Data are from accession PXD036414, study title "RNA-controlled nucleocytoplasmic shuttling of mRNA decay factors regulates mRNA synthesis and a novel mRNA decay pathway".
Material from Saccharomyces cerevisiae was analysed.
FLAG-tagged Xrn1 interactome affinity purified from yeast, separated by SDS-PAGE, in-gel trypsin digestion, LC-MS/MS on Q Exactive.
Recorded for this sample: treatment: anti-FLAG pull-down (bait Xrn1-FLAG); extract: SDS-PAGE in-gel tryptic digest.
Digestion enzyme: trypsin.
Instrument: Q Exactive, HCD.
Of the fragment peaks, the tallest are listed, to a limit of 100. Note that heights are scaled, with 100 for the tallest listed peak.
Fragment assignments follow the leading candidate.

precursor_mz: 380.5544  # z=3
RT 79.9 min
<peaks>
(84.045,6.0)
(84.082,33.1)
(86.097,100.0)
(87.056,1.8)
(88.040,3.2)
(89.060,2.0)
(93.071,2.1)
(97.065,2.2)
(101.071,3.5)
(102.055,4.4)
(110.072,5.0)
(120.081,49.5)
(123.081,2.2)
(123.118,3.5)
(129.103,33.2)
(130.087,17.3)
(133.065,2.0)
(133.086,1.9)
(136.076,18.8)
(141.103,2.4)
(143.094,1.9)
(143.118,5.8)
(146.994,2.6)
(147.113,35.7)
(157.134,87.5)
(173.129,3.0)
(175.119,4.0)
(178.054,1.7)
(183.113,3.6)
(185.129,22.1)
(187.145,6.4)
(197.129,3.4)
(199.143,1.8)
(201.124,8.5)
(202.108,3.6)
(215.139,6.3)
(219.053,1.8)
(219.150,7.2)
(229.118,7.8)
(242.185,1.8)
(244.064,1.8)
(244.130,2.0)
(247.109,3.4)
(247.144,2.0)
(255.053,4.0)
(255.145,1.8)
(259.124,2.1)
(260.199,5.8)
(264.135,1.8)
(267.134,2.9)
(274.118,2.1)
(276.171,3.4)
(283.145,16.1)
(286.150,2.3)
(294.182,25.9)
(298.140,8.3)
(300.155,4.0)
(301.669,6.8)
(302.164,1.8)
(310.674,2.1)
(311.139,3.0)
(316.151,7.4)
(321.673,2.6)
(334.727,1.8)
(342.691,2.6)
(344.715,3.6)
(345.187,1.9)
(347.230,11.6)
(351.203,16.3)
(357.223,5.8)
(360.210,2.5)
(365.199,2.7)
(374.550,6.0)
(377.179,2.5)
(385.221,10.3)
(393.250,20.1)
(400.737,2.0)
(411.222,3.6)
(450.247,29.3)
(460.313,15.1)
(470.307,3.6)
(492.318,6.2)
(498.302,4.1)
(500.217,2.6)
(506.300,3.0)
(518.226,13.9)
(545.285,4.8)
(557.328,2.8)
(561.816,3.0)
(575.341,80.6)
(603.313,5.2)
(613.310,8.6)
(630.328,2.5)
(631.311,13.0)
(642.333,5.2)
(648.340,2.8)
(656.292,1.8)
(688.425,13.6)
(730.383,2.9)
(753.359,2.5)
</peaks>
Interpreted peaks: 84.045 -> imm Q-NH3 | 84.082 -> imm K-NH3 | 86.097 -> imm L/I | 88.040 -> imm D | 101.071 -> a1 | 120.081 -> imm F | 129.103 -> y1-H2O | 130.087 -> y1-NH3 | 136.076 -> imm Y | 147.113 -> y1 | 197.129 -> y3(2+) | 259.124 -> b4-H2O(2+) | 264.135 -> a2 | 274.118 -> b2-H2O | 276.171 -> y2-H2O | 294.182 -> y2 | 365.199 -> b6-H2O(2+) | 374.550 -> precursor-H2O(3+) | 393.250 -> y3 | 492.318 -> y4 | 506.300 -> y8(2+) | 518.226 -> b4-NH3 | 630.328 -> b5-H2O | 631.311 -> b5-NH3 | 648.340 -> b5 | 730.383 -> b6-NH3
Putative peptide: QYKDLVVFK (confident, 99%)
Modified residues: none
Chemical formula: C55H86N12O14
Theoretical neutral mass: 1138.6386 Da
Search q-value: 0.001
Species: Saccharomyces cerevisiae
Measured neutral mass: 1138.641 Da
Residues whose order the peaks leave open: Y2-L5